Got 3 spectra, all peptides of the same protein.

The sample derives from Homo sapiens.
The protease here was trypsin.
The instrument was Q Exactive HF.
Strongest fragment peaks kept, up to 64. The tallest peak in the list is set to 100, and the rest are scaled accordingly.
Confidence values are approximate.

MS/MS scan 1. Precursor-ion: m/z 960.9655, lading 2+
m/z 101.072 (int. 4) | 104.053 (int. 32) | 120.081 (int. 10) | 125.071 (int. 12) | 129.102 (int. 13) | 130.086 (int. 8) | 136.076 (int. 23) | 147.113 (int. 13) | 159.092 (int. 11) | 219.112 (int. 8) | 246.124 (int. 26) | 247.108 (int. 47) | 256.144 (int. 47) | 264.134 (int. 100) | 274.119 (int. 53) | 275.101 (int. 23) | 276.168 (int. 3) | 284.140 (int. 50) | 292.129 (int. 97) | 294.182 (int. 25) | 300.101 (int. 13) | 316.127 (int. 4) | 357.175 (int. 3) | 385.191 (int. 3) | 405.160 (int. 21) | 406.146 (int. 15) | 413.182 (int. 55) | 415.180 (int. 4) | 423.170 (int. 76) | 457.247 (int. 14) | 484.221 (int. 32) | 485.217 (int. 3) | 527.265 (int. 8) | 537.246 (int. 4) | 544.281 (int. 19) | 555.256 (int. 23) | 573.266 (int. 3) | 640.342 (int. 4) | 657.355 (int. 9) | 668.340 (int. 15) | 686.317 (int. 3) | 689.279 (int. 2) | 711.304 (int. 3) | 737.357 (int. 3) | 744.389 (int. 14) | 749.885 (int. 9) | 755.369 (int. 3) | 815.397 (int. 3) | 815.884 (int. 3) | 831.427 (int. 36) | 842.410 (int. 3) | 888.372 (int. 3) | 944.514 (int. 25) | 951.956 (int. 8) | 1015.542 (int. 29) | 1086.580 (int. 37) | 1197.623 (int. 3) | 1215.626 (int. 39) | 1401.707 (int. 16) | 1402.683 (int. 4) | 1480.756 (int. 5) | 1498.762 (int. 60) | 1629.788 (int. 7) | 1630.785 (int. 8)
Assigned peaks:
* 147.113 = y1
* 294.182 = y2
* 457.247 = y3
* 544.281 = y4
* 657.355 = y5
* 744.389 = y6
* 831.427 = y7
* 944.514 = y8
* 1015.542 = y9
* 1086.580 = y10
* 1215.626 = y11
* 1401.707 = y12
* 1498.762 = y13
* 749.885 = y13²⁺
* 1629.788 = y14
* 815.397 = y14²⁺
* 292.129 = b2
* 423.170 = b3
* 129.102 = y1-H2O
* 130.086 = y1-NH3
* 276.168 = y2-H2O
* 640.342 = y5-NH3
* 1197.623 = y11-H2O
* 1480.756 = y13-H2O
* 274.119 = b2-H2O
* 275.101 = b2-NH3
* 405.160 = b3-H2O
* 406.146 = b3-NH3
* 689.279 = b5-NH3
* 888.372 = b7-H2O
* 101.072 = a1
* 264.134 = a2
* 951.956 = p-H2O²⁺
* 256.144 = int. PW-CO
* 284.140 = int. PW
* 316.127 = int. WE
* 413.182 = int. PWE
* 415.180 = int. MPW
* 484.221 = int. PWEA
* 555.256 = int. PWEAA
* 668.340 = int. PWEAAL
* 104.053 = imm. M
* 120.081 = imm. F
* 136.076 = imm. Y
* 159.092 = imm. W
* 1630.785 = y14 13C
Rank 1: QYMPWEAALSSLSYFK, secure

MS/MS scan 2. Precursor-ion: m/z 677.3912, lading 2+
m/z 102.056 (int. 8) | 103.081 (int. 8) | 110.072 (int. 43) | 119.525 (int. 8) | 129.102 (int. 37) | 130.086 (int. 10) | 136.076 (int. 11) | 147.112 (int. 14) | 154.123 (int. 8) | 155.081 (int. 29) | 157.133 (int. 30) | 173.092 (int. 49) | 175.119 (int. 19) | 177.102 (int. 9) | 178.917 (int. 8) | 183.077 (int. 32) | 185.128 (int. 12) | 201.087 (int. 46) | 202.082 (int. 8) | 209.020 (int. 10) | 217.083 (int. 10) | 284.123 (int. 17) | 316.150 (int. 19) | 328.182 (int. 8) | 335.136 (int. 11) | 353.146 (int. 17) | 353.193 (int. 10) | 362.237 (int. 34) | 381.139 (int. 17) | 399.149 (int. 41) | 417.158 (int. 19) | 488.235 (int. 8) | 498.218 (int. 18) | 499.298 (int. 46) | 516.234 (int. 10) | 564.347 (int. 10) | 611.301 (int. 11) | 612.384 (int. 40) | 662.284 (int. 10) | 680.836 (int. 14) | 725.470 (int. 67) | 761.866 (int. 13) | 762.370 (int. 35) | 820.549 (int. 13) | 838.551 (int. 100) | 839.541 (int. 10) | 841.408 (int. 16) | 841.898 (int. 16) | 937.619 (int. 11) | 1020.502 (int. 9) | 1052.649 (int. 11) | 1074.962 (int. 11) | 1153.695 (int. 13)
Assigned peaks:
* 147.112 = y1
* 362.237 = y3
* 499.298 = y4
* 612.384 = y5
* 725.470 = y6
* 838.551 = y7
* 937.619 = y8
* 1052.649 = y9
* 1153.695 = y10
* 201.087 = b2
* 417.158 = b4
* 516.234 = b5
* 129.102 = y1-H2O
* 130.086 = y1-NH3
* 820.549 = y7-H2O
* 183.077 = b2-H2O
* 284.123 = b3-H2O
* 399.149 = b4-H2O
* 498.218 = b5-H2O
* 611.301 = b6-H2O
* 102.056 = a1
* 173.092 = a2
* 488.235 = a5
* 217.083 = int. TD
* 316.150 = int. TDV
* 353.193 = int. HSK
* 110.072 = imm. H
Rank 1: EATDVIIIHSKK, secure

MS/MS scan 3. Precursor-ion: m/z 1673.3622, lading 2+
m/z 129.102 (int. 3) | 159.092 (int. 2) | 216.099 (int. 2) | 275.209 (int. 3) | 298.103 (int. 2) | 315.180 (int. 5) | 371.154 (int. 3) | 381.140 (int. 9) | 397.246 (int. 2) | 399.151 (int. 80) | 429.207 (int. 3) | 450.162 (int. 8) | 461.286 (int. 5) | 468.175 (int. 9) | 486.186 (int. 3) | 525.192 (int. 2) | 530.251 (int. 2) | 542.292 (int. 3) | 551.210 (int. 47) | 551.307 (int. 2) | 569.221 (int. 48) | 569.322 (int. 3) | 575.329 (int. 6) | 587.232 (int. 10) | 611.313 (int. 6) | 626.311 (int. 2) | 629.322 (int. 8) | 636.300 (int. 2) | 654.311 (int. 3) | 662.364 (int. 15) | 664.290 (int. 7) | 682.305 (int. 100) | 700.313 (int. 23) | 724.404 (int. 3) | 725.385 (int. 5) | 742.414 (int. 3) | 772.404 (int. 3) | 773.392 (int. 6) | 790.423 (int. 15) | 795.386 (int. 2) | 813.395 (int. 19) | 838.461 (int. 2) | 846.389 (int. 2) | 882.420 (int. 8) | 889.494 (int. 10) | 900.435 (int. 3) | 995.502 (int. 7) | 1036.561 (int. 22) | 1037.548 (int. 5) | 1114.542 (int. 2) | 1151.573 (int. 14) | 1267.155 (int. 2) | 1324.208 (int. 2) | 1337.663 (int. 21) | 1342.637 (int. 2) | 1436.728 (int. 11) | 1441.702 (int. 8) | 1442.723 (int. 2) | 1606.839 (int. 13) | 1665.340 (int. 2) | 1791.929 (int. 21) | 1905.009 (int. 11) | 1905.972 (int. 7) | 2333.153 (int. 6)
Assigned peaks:
* 275.209 = y2
* 461.286 = y3
* 575.329 = y4
* 662.364 = y5
* 790.423 = y6
* 889.494 = y7
* 1036.561 = y8
* 1151.573 = y9
* 1337.663 = y10
* 1436.728 = y11
* 1606.839 = y13
* 1791.929 = y15
* 1905.009 = y16
* 1267.155 = y22²⁺
* 298.103 = b3
* 399.151 = b4
* 486.186 = b5
* 587.232 = b6
* 700.313 = b7
* 813.395 = b8
* 900.435 = b9
* 1114.542 = b11
* 1342.637 = b13
* 1441.702 = b14
* 129.102 = y1-H2O
* 772.404 = y6-H2O
* 773.392 = y6-NH3
* 381.140 = b4-H2O
* 468.175 = b5-H2O
* 569.221 = b6-H2O
* 682.305 = b7-H2O
* 795.386 = b8-H2O
* 882.420 = b9-H2O
* 995.502 = b10-H2O
* 371.154 = a4
* 216.099 = int. TN
* 315.180 = int. WK
* 429.207 = int. TNNV
* 159.092 = imm. W
Rank 1: [Gln->pyro-Glu]-QDATSTIISITNNVIGQGLVWDFVQSNWKK, secure

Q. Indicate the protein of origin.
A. Aminopeptidase N (ANPEP, P15144).

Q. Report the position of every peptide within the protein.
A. EATDVIIIHSKK (115-126), QYMPWEAALSSLSYFK (691-706), QDATSTIISITNNVIGQGLVWDFVQSNWKK (857-886).

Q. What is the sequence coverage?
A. 6% of the protein: 58 of 967 residues.